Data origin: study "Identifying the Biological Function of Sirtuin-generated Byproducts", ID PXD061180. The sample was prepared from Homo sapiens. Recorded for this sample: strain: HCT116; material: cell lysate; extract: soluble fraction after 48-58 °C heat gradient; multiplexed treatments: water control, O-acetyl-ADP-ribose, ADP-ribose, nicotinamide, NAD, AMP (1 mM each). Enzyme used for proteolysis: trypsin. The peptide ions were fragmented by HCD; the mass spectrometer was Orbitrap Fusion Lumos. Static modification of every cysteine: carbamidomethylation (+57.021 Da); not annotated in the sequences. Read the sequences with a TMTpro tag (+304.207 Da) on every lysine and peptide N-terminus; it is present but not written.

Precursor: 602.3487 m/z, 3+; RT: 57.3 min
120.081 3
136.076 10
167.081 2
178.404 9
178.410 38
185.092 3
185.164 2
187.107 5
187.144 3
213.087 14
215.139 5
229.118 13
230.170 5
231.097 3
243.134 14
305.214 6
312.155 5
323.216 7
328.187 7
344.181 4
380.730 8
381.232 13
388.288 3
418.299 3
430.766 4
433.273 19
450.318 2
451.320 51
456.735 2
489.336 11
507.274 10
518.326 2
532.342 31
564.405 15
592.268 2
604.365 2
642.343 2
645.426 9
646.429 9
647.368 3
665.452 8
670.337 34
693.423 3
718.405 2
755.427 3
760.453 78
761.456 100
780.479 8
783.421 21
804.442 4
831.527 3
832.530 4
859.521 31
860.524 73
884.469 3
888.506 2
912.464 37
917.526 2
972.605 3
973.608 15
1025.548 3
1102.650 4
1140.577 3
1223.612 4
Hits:
1. SDYLELDTIK - fairly high, 90%
Mods: only the fixed ones; Molecular formula: C69[13C]14H135N13[15N]4O26; Error: +7.1 ppm; Share of listed intensity explained: 27%; Bond coverage: 8 of 9; Protein match: Endoplasmin (HSP90B1, P14625); Species: Homo sapiens; Termini: one end was not made by the enzyme; Order not fixed by the main ion series: S1-D2
Labelled peaks: y1 = 451.320, b5 = 912.464, b3 = 670.337, b4 = 783.421, y2 = 564.405, b2 = 507.274, immonium Y = 136.076, y4 = 780.479, y3 = 665.452, cleaved tag = 305.214, b8-18 = 1223.612, b6 = 1025.548, a4 = 755.427, b7 = 1140.577, a5 = 884.469, a3 = 642.343